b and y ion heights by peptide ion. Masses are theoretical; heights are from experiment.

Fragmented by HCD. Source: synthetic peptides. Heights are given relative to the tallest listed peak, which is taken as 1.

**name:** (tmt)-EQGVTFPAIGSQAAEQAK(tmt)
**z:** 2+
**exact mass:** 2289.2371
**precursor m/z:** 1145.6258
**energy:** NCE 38
744.409 1.00 [b5]
643.361 0.90 [b4]
544.293 0.75 [b3]
891.477 0.74 [b6]
359.213 0.62 [b1]
376.276 0.60 [y1]
1399.774 0.56 [y12]
447.313 0.53 [y2]
575.371 0.49 [y3]
487.271 0.44 [b2]
1118.600 0.42 [y9]
775.451 0.31 [y5]
700.391 0.30 [y12^2]
704.414 0.29 [y4]
1059.567 0.28 [b8]
846.488 0.24 [y6]
1172.651 0.15 [b9]
1231.684 0.13 [y10]
1061.579 0.12 [y8]
974.547 0.10 [y7]
1546.843 0.08 [y13]
1647.890 0.07 [y14]
1302.721 0.06 [y11]
988.530 0.05 [b7]
1229.673 0.04 [b10]

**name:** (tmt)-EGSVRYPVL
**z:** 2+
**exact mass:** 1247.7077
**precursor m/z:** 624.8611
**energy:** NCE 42
379.722 1.00 [b5^2]
503.266 0.89 [b3]
602.335 0.44 [b4]
359.213 0.31 [b1]
890.509 0.31 [y8]
328.223 0.29 [y3]
231.170 0.18 [y2]
416.234 0.14 [b2]
509.780 0.11 [b7^2]
461.253 0.10 [b6^2]
491.286 0.10 [y4]
559.314 0.09 [b8^2]
132.102 0.05 [y1]
833.488 0.05 [y7]
647.388 0.04 [y5]
746.456 0.04 [y6]
758.436 0.04 [b5]

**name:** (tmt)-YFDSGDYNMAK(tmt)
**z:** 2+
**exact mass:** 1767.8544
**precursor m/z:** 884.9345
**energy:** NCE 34
655.329 1.00 [b3]
914.409 0.63 [b6]
855.460 0.60 [y5]
393.234 0.54 [b1]
376.276 0.53 [y1]
1114.540 0.52 [y8]
447.313 0.35 [y2]
1191.516 0.22 [b8]
1376.635 0.21 [y10]
578.353 0.20 [y3]
692.396 0.20 [y4]
540.302 0.17 [b2]
1229.567 0.15 [y9]
1322.556 0.13 [b9]
742.361 0.11 [b4]
1027.508 0.11 [y7]
1077.473 0.09 [b7]
1393.593 0.09 [b10]
799.382 0.06 [b5]
970.487 0.05 [y6]

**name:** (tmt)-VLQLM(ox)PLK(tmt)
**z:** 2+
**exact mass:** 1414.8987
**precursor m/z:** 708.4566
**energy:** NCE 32
586.413 1.00 [y3]
376.276 0.78 [y1]
329.239 0.72 [b1]
570.381 0.59 [b3]
683.465 0.50 [b4]
442.323 0.47 [b2]
733.448 0.24 [y4]
489.360 0.23 [y2]
830.501 0.21 [b5]
1087.675 0.12 [y7]
846.532 0.11 [y5]
974.591 0.07 [y6]
1040.638 0.06 [b7]

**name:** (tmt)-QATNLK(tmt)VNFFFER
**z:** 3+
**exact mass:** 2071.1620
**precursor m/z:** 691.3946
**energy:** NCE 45
175.119 1.00 [y1]
120.081 0.69 [imm(F)]
358.229 0.41 [b1]
644.357 0.39 [b4]
557.853 0.32 [b6^2]
664.409 0.26 [b8^2]
429.266 0.23 [b2]
757.441 0.19 [b5]
530.314 0.18 [b3]
958.478 0.16 [y7]
859.410 0.13 [y6]
598.298 0.11 [y4]
745.367 0.11 [y5]
607.387 0.10 [b7^2]
451.230 0.09 [y3]
304.162 0.07 [y2]
226.119 0.04 [y3^2]
737.943 0.04 [b9^2]

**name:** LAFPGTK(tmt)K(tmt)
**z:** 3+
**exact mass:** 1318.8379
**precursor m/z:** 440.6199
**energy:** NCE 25
494.831 1.00 [y5^2]
446.305 0.17 [y4^2]
568.366 0.17 [y6^2]
185.128 0.11 [b2]
603.884 0.07 [y7^2]
376.276 0.04 [y1]
332.197 0.03 [b3]
417.794 0.02 [y3^2]
367.270 0.01 [y2^2]

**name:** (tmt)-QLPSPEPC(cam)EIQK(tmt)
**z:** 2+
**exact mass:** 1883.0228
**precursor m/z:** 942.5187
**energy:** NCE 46
358.229 1.00 [b1]
471.313 0.21 [b2]
376.276 0.15 [y1]
504.334 0.12 [y2]
617.418 0.06 [y3]
1003.544 0.05 [y6]
655.398 0.04 [b4]
746.461 0.03 [y4]
568.366 0.02 [b3]
906.492 0.02 [y5]
881.493 0.01 [b6]

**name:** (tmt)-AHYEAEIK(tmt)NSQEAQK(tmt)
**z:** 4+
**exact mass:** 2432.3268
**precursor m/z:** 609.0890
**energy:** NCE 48
438.266 1.00 [b2]
301.207 0.50 [b1]
376.276 0.35 [y1]
365.690 0.30 [b4^2]
219.637 0.15 [b2^2]
401.208 0.15 [b5^2]
301.168 0.14 [b3^2]
504.334 0.14 [y2]
575.371 0.13 [y3]
601.330 0.08 [b3]
730.372 0.06 [b4]
465.730 0.04 [b6^2]
704.414 0.04 [y4]
801.409 0.03 [b5]
930.452 0.03 [b6]

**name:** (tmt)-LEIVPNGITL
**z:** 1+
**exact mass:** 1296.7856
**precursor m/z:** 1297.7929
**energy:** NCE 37
472.297 1.00 [b2]
585.381 0.69 [b3]
684.449 0.29 [b4]
343.254 0.14 [b1]
614.351 0.03 [y6]
952.567 0.02 [b7]
233.150 0.01 [y2]
895.545 0.01 [b6]